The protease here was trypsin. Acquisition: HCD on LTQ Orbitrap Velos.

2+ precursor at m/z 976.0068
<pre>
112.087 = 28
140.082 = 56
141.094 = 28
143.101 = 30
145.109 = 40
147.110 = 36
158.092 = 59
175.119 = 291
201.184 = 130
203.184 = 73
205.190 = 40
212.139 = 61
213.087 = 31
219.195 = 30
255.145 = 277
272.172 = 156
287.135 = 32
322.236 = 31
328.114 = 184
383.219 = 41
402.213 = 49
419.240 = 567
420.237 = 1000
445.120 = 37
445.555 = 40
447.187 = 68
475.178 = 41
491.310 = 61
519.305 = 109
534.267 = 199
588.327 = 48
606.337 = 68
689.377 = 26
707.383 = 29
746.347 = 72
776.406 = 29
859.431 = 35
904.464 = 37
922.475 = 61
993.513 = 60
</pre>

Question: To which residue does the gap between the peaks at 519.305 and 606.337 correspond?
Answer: gap=87.032; residue=serine (S); residue mass=87.032

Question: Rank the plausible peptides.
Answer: [iTRAQ8plex]-DVSTSQAVLPDDFPR
Confidence: 99%

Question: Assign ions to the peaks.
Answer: y1 (175.119), y2 (272.172), y3 (419.240), y4 (534.267), y6 (746.347), y7 (859.431), b1 (420.237), b2 (519.305), b3 (606.337), b4 (707.383), b6 (922.475), b7 (993.513), y1-NH3 (158.092), y2-NH3 (255.145), y3-NH3 (402.213), b3-H2O (588.327), b4-H2O (689.377), b5-H2O (776.406), b6-H2O (904.464), a2 (491.310), internal PD (213.087), internal SQA (287.135), internal PDD (328.114), internal PDDF (475.178), imm R-NH3 (112.087)

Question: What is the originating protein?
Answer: Insulin-like growth factor 2 (Igf2, P01346, Rattus norvegicus), residues 93 to 107.

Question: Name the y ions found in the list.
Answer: y1, y2, y3, y4, y6 and y7.

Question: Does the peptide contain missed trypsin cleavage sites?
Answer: None.

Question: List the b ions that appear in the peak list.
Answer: b1, b2, b3, b4, b6 and b7.